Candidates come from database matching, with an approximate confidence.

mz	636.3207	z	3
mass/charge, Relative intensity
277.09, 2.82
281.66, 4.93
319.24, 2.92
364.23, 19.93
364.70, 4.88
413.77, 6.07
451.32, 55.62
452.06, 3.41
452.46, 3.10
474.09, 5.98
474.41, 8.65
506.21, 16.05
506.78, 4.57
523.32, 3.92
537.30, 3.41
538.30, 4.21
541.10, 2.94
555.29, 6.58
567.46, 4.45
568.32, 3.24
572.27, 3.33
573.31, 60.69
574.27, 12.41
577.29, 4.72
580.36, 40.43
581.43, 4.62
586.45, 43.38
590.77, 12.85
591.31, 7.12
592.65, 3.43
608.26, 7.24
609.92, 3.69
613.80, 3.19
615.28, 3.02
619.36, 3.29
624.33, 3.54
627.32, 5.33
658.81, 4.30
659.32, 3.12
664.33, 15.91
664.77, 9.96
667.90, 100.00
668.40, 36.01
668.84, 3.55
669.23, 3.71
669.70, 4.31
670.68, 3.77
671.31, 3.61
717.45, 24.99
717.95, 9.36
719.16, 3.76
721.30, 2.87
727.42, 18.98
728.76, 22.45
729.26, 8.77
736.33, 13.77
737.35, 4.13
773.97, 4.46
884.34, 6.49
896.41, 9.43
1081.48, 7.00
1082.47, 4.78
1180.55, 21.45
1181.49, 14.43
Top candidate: SSGEIVYC[Carbamidomethyl]GQVFEK[TMTpro], probability 99%
PTMs: carbamidomethylation on C8 and a TMTpro tag on K14
Elemental formula: C78[13C]7H132N18[15N]2O27S
Calculated monoisotopic mass: 1905.9467 Da
Matched intensity: 73%
Protein match: Large ribosomal subunit protein eL20 (RPL18A, Q02543)
Protein positions: 57-70
Peaks accounted for: 451.32 y1 | 580.36 y2 | 727.42 y3 | 364.23 y3++ | 413.77 y4++ | 506.21 y6++ | 586.45 y7++ | 667.90 y8++ | 717.45 y9++ | 773.97 y10++ | 474.41 b5 | 573.31 b6 | 736.33 b7 | 896.41 b8 | 1081.48 b10 | 1180.55 b11 | 590.77 b11++ | 664.33 b12++ | 728.76 b13++ | 555.29 b6-H2O | 574.27 b6 13C | 581.43 y2 13C | 737.35 b7 13C | 1082.47 b10 13C | 1181.49 b11 13C

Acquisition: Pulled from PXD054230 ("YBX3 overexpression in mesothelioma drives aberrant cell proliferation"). The sample originates from Homo sapiens. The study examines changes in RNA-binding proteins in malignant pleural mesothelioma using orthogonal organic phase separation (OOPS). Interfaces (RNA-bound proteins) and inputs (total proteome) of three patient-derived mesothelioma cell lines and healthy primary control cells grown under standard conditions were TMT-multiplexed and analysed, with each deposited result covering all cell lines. Experimental condition: material: cultured cells; mixed conditions: mesothelioma patient-derived cell lines 7T, 8T, 13T and healthy primary control cells. Enzyme: trypsin. Measured on Orbitrap Fusion Lumos (CID). Fragment m/z values are accurate only to about 0.5.